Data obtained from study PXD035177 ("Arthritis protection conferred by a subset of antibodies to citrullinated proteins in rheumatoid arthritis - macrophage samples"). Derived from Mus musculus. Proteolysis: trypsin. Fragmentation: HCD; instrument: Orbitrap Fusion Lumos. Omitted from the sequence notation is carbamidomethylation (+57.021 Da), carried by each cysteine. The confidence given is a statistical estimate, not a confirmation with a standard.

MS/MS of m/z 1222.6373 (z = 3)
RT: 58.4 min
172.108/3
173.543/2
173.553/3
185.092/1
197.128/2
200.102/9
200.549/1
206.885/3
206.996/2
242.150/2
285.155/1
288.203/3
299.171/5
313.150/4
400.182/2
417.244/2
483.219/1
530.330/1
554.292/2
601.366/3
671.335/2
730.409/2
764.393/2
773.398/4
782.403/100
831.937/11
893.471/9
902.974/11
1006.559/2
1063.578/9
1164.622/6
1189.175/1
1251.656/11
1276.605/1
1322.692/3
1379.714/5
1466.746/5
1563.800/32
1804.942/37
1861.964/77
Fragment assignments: int(PS) (185.092); int(VP) (197.128); int(AAV) (242.150); y2 (288.203); int(NPT) (313.150); int(PSGAS) (400.182); y3 (417.244); y4 (530.330); y5 (601.366); y6 (730.409); y15-18^2+ (773.398); y15^2+ (782.403); y16^2+ (831.937); y7 (893.471); y18^2+ (902.974); y8 (1006.559); y9 (1063.578); y10 (1164.622); y11 (1251.656); y12 (1322.692); y13 (1379.714); y14 (1466.746); y15 (1563.800); y18 (1804.942); b17 (1861.964)
Top hit: GNPTVEVDLYTAKGLFRAAVPSGASTGIYEALELR, high, 90%
Formula: C164H261N43O52; Monoisotopic mass: 3664.9101 Da; Precursor mass error: -5.5 ppm; Bond coverage: 16 of 34; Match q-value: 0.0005